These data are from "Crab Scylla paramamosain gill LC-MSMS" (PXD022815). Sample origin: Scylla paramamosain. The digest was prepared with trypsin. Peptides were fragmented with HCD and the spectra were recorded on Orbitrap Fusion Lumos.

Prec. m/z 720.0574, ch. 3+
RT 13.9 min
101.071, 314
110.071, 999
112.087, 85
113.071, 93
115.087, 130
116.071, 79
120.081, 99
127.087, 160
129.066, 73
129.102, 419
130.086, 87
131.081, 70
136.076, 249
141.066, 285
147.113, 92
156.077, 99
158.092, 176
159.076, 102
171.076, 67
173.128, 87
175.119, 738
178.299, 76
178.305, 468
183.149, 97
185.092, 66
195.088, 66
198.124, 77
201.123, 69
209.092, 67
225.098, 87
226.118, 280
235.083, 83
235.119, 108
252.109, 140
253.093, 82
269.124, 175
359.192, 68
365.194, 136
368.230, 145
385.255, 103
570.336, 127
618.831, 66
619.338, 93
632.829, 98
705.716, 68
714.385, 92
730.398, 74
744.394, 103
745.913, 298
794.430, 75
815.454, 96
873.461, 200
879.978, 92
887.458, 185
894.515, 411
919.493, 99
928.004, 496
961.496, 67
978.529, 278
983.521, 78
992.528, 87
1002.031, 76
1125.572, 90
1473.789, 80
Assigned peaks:
  175.119 y1 +R
  385.255 y3 +PI
  570.336 y5 +GQ
  894.515 y8 +PQV
  745.913 y13^2+
  159.076 b2 +GT
  632.829 b11^2+
  887.458 b16^2+
  992.528 b18^2+ +PI
  158.092 y1-NH3
  368.230 y3-NH3
  1473.789 y13-NH3
  815.454 y14-NH3^2+
  928.004 y16-NH3^2+
  141.066 b2-H2O
  269.124 b3-H2O
  983.521 b18-H2O^2+
  131.081 a2
  714.385 parent-NH3^3+
  101.071 imm(Q)
  112.087 imm(R-NH3)
Top candidate: GTQPQRPQSQRPQVGQPIR (fairly high)
Calculated monoisotopic mass: 2157.1515 Da; Precursor error: -0.5 ppm; Bond coverage: 6 of 18; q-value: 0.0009; Taxon: Scylla paramamosain; Precursor neutral mass: 2157.150 Da; Order not shown by the fragments: G1-T2, Q3-R6, P7-R11, P12-V14, G15-Q16, P17-I18